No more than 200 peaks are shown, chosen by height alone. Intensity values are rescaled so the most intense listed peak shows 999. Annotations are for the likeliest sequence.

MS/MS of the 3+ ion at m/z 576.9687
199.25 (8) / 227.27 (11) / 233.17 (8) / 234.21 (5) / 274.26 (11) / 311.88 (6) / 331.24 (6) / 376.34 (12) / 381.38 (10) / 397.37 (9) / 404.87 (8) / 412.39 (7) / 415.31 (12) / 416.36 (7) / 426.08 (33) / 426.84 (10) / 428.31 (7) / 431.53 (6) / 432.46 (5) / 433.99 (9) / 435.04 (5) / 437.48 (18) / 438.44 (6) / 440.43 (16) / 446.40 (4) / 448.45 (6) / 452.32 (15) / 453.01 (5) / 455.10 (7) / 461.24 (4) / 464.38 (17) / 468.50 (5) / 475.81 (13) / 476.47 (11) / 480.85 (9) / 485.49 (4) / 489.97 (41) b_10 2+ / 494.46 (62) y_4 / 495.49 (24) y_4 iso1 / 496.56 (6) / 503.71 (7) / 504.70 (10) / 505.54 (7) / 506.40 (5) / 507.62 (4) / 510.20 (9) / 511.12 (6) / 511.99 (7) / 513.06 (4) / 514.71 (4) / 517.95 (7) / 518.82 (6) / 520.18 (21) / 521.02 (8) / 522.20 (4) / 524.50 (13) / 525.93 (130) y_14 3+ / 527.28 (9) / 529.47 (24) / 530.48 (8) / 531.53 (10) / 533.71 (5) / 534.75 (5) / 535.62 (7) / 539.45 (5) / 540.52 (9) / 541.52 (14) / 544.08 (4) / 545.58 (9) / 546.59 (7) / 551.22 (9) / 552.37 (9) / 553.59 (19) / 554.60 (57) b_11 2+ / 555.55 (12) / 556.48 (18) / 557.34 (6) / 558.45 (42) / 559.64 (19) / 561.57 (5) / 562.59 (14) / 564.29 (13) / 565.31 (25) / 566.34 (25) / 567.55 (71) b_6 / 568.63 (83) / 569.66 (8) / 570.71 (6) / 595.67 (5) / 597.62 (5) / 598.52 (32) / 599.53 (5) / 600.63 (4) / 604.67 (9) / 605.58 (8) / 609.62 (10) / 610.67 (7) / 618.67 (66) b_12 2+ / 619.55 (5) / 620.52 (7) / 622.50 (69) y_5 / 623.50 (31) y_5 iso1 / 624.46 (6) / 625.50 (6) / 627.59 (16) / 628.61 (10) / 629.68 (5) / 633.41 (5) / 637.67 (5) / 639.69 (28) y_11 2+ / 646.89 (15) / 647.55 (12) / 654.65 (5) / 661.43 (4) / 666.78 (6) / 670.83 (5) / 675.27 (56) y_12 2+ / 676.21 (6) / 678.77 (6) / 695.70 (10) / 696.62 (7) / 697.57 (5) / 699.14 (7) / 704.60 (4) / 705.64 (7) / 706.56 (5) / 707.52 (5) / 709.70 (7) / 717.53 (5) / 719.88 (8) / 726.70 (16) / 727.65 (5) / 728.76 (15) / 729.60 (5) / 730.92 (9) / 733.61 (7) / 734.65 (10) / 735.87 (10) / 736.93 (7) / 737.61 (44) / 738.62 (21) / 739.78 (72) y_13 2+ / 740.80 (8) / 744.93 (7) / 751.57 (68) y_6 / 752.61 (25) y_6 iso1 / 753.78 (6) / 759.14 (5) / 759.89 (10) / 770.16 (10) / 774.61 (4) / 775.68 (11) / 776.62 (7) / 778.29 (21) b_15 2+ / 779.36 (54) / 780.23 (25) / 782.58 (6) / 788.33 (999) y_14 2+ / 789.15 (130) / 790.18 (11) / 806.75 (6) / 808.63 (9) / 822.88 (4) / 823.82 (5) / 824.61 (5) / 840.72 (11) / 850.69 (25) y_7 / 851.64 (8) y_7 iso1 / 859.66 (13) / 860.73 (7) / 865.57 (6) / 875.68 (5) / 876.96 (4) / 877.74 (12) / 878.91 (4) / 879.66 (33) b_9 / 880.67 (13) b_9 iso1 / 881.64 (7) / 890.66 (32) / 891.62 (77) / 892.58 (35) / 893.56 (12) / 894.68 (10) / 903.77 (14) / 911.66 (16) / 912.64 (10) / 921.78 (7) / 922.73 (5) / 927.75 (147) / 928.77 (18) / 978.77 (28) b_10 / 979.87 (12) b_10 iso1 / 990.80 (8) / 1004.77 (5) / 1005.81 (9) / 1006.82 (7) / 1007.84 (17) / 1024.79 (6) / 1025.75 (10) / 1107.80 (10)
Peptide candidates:
* GPPEADKLAVEQGYVR: 99%
Modifications: none | Formula: C76H121N21O25 | Monoisotopic mass: 1727.8842 Da | Error: +0.0 ppm | Explained intensity: 47% | Bonds covered: 10 of 15 | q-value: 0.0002 | From protein: Glucose-6-phosphate 1-dehydrogenase (SELMODRAFT_150322, D8RVI7) | Neutral mass: 1727.884 Da | Stretches of unproven order: G1-P2, K7-A9, G13-V15

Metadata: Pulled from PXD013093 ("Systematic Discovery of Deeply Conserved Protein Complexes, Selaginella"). The sample was taken from Selaginella moellendorffii. Sample conditions: run type: fraction series; material: green tissue; extract: native protein extract, size exclusion chromatography; fraction: SEC fraction 23. Proteins were cut into peptides with trypsin. The mass spectrometer was Orbitrap Fusion Lumos. MS2 resolution: low (0.5 m/z tolerance).